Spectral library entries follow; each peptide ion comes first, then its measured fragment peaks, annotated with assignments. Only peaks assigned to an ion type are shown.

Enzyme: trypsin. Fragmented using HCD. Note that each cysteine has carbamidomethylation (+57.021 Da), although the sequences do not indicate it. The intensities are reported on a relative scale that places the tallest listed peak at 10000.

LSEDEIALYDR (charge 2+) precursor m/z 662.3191
136.075 [10000] (imm(Y)),
175.119 [3386] (y1),
201.123 [3383] (b2),
637.327 [3083] (y5),
1210.570 [2622] (y10),
173.128 [2385] (a2),
1124.519 [2082] (y9 iso1),
994.466 [2070] (y8),
750.406 [1975] (y6),
1123.510 [1935] (y9),
102.055 [1549] (imm(E)),
879.446 [1522] (y7),
566.290 [1467] (y4),
183.112 [1324] (b2-H2O)
How sure: high, 90%

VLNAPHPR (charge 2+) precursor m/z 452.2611
691.363 [10000] (y6),
110.072 [8872] (imm(H)),
506.286 [6538] (y4),
185.165 [6436] (a2),
577.321 [3074] (y5),
175.119 [2639] (y1),
213.160 [2168] (b2),
272.171 [1805] (y2),
674.341 [1509] (y6-NH3),
327.203 [1339] (b3),
306.156 [1194] (internal-APH),
158.093 [995] (y1-NH3)
How sure: very high, 99%

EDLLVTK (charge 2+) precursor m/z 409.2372
248.160 [10000] (y2),
147.113 [6910] (y1),
129.102 [4785] (y1-H2O),
347.229 [3862] (y3),
130.086 [2642] (y1-NH3),
230.150 [2073] (y2-H2O),
460.312 [1798] (y4),
340.150 [680] (b3-H2O),
227.066 [645] (b2-H2O),
573.399 [631] (y5),
102.056 [529] (a1)
How sure: very high, 98%

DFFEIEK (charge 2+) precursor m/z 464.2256
120.081 [10000] (imm(F)),
235.107 [8555] (a2),
147.113 [5742] (y1),
130.086 [4746] (y1-NH3),
129.102 [4717] (y1-H2O),
665.349 [3621] (y5),
276.154 [1594] (y2),
518.282 [1481] (y4),
389.240 [1083] (y3),
258.145 [1048] (y2-H2O),
263.102 [969] (b2)
How sure: very high, 98%